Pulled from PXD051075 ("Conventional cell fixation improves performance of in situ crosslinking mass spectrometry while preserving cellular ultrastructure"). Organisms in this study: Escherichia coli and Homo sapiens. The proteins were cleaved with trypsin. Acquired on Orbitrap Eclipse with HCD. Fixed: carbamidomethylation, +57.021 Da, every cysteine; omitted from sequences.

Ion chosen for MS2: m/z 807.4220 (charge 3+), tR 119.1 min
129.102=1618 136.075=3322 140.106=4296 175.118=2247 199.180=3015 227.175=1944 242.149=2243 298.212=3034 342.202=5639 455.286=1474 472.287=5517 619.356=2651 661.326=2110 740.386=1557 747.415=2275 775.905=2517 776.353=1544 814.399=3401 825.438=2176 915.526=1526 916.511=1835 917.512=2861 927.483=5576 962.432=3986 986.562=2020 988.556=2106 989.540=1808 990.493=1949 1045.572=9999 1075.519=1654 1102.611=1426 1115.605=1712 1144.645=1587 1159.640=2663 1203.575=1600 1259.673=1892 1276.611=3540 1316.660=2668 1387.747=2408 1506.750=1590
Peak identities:
175.118	y1 +R
472.287	y4 +PVT
619.356	y5 +F
747.415	y6 +Q
988.556	y8 +GK[Propionyl]
1045.572	y9 +G
1144.645	y10 +V
1259.673	y11 +D
814.399	b7
927.483	b8 +L
1276.611	b11 +YAD
242.149	GK[Propionyl] internal
136.075	immonium Y
Matches:
1. NRVQNMALYADVGGK[Propionyl]QFPVTR: 90%
PTMs: propionylation on K15
Elemental formula: C106H170N32O31S
Theoretical neutral mass: 2419.2430 Da
Bond coverage: 10 of 20
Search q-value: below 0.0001
Protein's organism: Homo sapiens
Order not fixed by the main ion series: N1-A7, Y9-A10, G14-K15, P18-T20